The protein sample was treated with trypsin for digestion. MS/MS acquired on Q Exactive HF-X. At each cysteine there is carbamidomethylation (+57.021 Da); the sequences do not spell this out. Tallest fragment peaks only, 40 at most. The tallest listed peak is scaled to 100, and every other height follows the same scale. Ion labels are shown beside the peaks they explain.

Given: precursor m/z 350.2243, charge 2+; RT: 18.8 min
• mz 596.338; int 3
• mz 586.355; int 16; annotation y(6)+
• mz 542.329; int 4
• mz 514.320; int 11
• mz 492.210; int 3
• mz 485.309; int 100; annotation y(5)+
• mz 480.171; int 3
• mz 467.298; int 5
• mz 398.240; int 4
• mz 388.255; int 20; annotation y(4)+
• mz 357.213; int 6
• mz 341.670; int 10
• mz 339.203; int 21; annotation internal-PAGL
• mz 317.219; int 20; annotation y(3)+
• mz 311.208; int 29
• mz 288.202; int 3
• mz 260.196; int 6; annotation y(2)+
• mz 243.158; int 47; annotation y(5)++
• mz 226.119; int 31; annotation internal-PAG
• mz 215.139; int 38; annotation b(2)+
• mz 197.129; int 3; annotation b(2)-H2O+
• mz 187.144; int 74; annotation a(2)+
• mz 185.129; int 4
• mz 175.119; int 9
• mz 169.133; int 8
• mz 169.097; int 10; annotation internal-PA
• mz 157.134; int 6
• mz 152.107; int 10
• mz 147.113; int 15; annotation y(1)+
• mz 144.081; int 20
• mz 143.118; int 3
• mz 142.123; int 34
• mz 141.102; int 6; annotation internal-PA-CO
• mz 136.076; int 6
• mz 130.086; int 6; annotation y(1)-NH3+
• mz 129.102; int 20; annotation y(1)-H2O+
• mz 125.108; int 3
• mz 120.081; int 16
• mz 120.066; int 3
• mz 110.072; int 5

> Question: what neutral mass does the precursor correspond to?
Mass (neutral) 698.434 Da, computed as (m/z − 1.00728) × 2.

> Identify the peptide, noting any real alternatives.
ITPAGLK
P(correct): 0.99
Runners-up: nothing close

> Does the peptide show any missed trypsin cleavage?
None.

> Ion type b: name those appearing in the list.
b2.

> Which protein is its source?
Inosine-5'-monophosphate dehydrogenase (guaB, P9WKI7, Mycobacterium tuberculosis), residues 504 to 510.